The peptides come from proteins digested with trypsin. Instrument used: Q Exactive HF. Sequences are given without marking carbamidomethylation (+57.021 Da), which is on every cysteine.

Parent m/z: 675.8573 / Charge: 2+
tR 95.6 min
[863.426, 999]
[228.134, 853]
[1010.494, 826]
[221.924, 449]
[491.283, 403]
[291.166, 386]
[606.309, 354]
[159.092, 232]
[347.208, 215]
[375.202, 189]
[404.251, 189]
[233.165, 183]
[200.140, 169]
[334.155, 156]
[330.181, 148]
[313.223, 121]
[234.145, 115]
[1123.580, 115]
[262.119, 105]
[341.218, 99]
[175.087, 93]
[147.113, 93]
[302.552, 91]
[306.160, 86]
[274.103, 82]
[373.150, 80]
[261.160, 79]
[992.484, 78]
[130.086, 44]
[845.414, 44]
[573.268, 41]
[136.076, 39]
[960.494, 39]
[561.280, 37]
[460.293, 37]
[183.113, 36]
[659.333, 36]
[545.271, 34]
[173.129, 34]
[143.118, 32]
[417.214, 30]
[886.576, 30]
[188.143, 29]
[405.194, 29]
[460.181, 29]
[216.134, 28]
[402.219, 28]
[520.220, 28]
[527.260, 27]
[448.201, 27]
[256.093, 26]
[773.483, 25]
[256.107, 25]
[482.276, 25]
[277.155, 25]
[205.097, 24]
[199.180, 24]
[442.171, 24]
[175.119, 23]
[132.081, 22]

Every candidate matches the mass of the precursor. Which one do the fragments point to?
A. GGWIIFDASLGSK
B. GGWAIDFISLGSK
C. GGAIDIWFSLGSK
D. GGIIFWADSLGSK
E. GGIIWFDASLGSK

Best fit: D
Matched b and y ions by option: 5 for A, 5 for B, 5 for C, 11 for D and 9 for E.

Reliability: 0.99
Annotated peaks: 863.426 is y8, 228.134 is b3, 1010.494 is y9, 491.283 is y5, 291.166 is y3, 606.309 is y6, 159.092 is immonium W, 404.251 is y4, 233.165 is internal IF-28, 200.140 is a3, 334.155 is internal FW, 313.223 is a4, 234.145 is y2, 1123.580 is y10, 341.218 is b4, 147.113 is y1, 306.160 is internal FW-28, 274.103 is internal ADS, 373.150 is internal WAD, 261.160 is internal IF, 992.484 is y9-18, 130.086 is y1-17, 845.414 is y8-18, 659.333 is y7-18, 405.194 is internal FWA, 460.181 is internal WADS, 216.134 is y2-18, 520.220 is internal FWAD, 256.093 is internal ADS-18